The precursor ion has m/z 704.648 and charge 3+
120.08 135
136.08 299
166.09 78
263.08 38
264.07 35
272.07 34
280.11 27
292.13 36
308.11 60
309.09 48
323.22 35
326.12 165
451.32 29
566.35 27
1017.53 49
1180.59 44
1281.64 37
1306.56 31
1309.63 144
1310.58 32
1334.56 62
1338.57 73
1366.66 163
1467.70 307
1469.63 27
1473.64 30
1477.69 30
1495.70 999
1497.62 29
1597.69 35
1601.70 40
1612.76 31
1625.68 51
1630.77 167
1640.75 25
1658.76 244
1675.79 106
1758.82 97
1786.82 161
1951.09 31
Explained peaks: [(120.08, "imm. F"), (136.08, "imm. Y"), (166.09, "y_1"), (292.13, "internal YQ"), (308.11, "y_2-H2O"), (326.12, "y_2"), (1017.53, "b_7"), (1180.59, "b_8"), (1281.64, "a_9"), (1309.63, "b_9"), (1366.66, "b_10"), (1467.70, "a_11"), (1477.69, "b_11-H2O"), (1495.70, "b_11"), (1630.77, "a_12"), (1640.75, "b_12-H2O"), (1658.76, "b_12"), (1758.82, "a_13"), (1786.82, "b_13")]
Candidate: [TMTpro]-SGGRPEEYEGEYQC[Carbamidomethyl]F
Certainty: confident, 99%
PTMs: a TMTpro tag on the N-terminus and carbamidomethylation on C14
Molecular formula: C85[13C]7H131N21[15N]2O32S
Calculated mass: 2110.9227 Da
Explained intensity: 79%
Backbone bonds with an ion: 8 of 14
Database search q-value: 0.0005
Protein: Neurofascin (Nfasc, P97685)
Residues: 105-119
Species: Rattus norvegicus
Peptide ends: one end was not made by the enzyme
Residues the ladder does not order: S1-E7

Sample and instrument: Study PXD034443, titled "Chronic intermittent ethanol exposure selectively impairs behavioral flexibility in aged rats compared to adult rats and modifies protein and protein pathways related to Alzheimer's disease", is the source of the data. Sampled organism(s): Rattus norvegicus. Recorded for this sample: material: hippocampus; time: aged (70 weeks old at start); tmt mix: ethanol gavage and water gavage rats; fraction: 3. The protein sample was treated with trypsin for digestion. Run on Q Exactive HF.